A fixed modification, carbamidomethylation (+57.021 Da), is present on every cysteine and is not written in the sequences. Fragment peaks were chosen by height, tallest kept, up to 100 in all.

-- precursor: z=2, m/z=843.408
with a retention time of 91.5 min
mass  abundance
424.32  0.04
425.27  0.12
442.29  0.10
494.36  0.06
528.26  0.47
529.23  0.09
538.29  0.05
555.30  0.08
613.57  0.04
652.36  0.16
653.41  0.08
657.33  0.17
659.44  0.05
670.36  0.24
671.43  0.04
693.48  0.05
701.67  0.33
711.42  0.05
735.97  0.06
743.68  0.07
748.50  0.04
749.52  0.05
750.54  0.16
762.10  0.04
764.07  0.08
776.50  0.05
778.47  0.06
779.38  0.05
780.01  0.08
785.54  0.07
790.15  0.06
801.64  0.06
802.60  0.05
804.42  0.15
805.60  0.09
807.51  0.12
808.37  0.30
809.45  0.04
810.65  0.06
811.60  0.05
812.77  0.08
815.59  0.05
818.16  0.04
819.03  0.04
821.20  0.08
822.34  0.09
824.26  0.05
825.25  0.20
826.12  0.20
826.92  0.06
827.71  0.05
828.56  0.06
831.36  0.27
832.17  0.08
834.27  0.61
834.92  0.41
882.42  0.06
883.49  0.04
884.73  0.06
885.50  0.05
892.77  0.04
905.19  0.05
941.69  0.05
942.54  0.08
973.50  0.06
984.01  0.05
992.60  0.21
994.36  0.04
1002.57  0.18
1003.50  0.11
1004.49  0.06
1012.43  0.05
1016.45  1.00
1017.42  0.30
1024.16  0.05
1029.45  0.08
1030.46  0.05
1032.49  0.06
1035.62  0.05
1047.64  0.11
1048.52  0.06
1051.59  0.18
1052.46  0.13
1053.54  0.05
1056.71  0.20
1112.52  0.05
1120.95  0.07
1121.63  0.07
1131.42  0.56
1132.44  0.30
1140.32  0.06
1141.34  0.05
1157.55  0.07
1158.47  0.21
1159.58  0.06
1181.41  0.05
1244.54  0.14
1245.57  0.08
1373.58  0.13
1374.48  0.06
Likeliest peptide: QAIEIDPDFEPQQR (prob. 99%)
Mods: none
Explained intensity: 47%
Stretches of unproven order: Q1-I3, P7-D8, P11-R14
Peaks accounted for: 425.27 is b4-NH3, 442.29 is b4, 528.26 is y4, 529.23 is y4 isotope, 538.29 is b5-NH3, 555.30 is b5, 652.36 is b6-H2O, 653.41 is b6-H2O isotope, 657.33 is y5, 670.36 is b6, 671.43 is b6 isotope, 804.42 is y6, 805.60 is y6 isotope, 834.27 is parent-H2O++, 882.42 is b8, 883.49 is b8 isotope, 1012.43 is b9-NH3, 1016.45 is y8, 1017.42 is y8 isotope, 1029.45 is b9, 1030.46 is b9 isotope, 1131.42 is y9, 1132.44 is y9 isotope, 1158.47 is b10, 1159.58 is b10 isotope, 1244.54 is y10, 1245.57 is y10 isotope, 1373.58 is y11, 1374.48 is y11 isotope

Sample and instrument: organism=Magallana gigas. Recorded for this sample: material: gill mitochondria; extract: phosphoprotein-enriched mitochondrial proteins. Enzymatic digestion was performed using trypsin. Fragmentation used: CID. Fragment m/z values are accurate only to about 0.5.